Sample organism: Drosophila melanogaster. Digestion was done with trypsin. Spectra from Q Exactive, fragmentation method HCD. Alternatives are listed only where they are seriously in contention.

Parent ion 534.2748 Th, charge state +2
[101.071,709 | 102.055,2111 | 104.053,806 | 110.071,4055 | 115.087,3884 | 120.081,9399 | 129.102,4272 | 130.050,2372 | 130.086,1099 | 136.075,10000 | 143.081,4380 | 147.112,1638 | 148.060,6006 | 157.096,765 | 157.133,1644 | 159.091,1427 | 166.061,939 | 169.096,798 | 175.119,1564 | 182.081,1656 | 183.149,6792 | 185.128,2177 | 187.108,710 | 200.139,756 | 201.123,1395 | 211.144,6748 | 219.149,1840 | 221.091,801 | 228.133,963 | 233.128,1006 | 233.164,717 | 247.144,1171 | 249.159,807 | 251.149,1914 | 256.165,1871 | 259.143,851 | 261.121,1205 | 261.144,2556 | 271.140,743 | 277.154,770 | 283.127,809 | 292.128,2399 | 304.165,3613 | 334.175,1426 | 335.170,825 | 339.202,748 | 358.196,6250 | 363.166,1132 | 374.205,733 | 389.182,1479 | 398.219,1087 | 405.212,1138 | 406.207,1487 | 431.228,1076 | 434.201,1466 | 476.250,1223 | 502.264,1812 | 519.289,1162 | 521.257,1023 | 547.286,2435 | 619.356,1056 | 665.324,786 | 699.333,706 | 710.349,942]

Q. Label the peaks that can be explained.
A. 102.055 imm E; 115.087 a2; 130.050 y1-H2O; 136.075 imm Y; 143.081 b2; 148.060 y1; 261.144 y2; 271.140 b4; 292.128 int AGY; 334.175 int GYL; 358.196 y3; 363.166 int AAGY; 374.205 int LYP; 405.212 int AGYL; 406.207 a5; 434.201 b5; 519.289 a6; 521.257 y4; 547.286 b6; 710.349 b7

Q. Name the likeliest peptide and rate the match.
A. AAAGYLYPLE (prob. 0.99)